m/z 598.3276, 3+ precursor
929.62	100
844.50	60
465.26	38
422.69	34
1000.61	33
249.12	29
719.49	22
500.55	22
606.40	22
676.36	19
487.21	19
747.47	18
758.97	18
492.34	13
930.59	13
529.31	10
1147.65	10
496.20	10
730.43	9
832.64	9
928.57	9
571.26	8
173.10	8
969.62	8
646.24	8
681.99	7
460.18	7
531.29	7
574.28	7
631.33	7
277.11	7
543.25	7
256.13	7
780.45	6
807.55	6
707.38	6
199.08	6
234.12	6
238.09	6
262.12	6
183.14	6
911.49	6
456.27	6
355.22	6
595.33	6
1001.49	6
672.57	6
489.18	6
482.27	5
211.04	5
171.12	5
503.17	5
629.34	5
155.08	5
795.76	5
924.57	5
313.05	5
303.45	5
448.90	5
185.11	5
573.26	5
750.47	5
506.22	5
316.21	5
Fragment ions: 185.11 -> y1; 249.12 -> a2; 256.13 -> y2; 277.11 -> b2; 316.21 -> b3-18; 355.22 -> y3; 465.26 -> y8^2; 492.34 -> y4; 606.40 -> y5; 629.34 -> b6-17; 631.33 -> y11^2; 646.24 -> b6; 681.99 -> y12^2; 719.49 -> y6; 730.43 -> y13^2; 758.97 -> y14^2; 832.64 -> y7; 929.62 -> y8; 930.59 -> y8 isotope; 1000.61 -> y9; 1001.49 -> y9 isotope; 1147.65 -> y10
Likeliest peptide: LYGPTNFAPIINHVAR(+10) (high)
PTMs: a heavy SILAC label on R16
Molecular formula: C77[13C]6H127N19[15N]4O21
Monoisotopic mass: 1791.9660 Da
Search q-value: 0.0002
Protein's organism: Homo sapiens
Precursor neutral mass: 1791.961 Da
Stretches of unproven order: L1-Y2

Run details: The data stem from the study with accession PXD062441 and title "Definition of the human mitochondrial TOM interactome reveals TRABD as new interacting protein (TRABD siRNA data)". The sample was sourced from Homo sapiens. Conditions of this sample: strain: HEK293 Flp-In T-REx; material: whole cell lysate; medium: SILAC DMEM high glucose with 10% dialyzed FBS; time: 72 h after siRNA transfection; silac mix: TRABD siRNA versus non-targeting siRNA. Digested with trypsin. Instrument: Orbitrap Ascend, HCD. Fragments were measured at unit resolution, so match them within 0.5 m/z.